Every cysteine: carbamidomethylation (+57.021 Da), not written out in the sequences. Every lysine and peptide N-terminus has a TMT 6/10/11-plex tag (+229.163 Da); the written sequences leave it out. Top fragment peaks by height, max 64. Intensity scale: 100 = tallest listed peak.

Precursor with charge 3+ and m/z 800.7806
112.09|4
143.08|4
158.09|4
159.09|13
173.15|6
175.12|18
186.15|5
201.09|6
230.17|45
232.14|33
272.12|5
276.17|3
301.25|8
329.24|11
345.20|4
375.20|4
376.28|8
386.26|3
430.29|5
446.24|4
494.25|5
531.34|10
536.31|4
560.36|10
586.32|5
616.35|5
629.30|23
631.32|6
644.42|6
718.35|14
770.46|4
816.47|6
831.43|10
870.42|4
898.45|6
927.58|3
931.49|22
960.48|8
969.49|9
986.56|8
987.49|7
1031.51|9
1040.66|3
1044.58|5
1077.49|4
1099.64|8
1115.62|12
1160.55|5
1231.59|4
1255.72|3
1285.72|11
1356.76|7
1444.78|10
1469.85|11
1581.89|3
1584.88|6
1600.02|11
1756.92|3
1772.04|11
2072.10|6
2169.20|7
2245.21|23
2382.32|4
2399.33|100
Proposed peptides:
1. VTTIGDDIAWIKPGQDGR, 99%
Modifications: only the fixed ones
Molecular formula: C101[13C]8H176N26[15N]2O32
Theoretical neutral mass: 2399.3215 Da
Error: -0.6 ppm
Matched intensity: 48%
Cleavages seen: 13 of 17
Matched peaks: 112.09 -> Imm-R-NH3, 158.09 -> y1-NH3, 159.09 -> Imm-W, 175.12 -> y1, 230.17 -> intact tag, 232.14 -> y2, 301.25 -> a1, 329.24 -> b1, 430.29 -> b2, 531.34 -> b3, 629.30 -> y6, 644.42 -> b4, 816.47 -> b6, 931.49 -> b7, 986.56 -> y7, 1044.58 -> b8, 1099.64 -> y8, 1115.62 -> b9, 1285.72 -> y9, 1356.76 -> y10, 1469.85 -> y11, 1584.88 -> y12, 1756.92 -> y14, 1772.04 -> b12, 2072.10 -> y17, 2169.20 -> b16

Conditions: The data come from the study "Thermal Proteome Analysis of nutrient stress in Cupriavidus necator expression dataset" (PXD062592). organism=Cupriavidus necator H16. Recorded for this sample: strain: H16; material: cells. Enzyme: trypsin. For these measurements the instrument was Q Exactive. Charge deconvolution was applied to those fragments whose charge was readable.